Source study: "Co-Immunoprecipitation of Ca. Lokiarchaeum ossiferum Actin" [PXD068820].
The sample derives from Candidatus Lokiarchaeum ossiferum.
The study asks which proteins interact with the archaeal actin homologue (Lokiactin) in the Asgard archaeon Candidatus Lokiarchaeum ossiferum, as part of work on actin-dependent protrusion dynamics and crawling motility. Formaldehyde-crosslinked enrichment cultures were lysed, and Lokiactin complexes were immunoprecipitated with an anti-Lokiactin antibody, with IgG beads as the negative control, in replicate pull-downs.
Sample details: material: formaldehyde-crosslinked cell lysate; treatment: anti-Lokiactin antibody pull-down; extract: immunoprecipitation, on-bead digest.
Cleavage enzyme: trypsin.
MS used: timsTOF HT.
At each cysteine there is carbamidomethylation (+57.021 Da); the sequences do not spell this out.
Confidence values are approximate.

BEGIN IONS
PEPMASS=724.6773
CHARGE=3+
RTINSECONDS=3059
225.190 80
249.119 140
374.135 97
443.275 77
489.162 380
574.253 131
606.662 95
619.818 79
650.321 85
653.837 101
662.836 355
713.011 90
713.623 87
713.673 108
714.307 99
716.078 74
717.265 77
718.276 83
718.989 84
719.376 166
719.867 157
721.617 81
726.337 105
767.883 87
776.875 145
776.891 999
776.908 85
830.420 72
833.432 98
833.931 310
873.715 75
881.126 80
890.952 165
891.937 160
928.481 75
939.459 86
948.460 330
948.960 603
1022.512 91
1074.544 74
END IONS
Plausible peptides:
1. EFDDIDISTFKEEELDVK: good
Modifications: none
Formula: C96H146N20O37
Cleavages seen: 6 of 17
Protein: ubiquitinyl hydrolase 1 (NEF87_002850, A0ABY6HT25)
Position in protein: 783-800
Annotation: y11 2+ (662.836), y12 2+ (719.376), y13 2+ (776.891), y14 2+ (833.432), y15 2+ (890.952), y16 2+ (948.460), y13-H2O 2+ (767.883), y16-H2O 2+ (939.459), b3-H2O (374.135), b4-H2O (489.162), y16 2+ M+1 (948.960)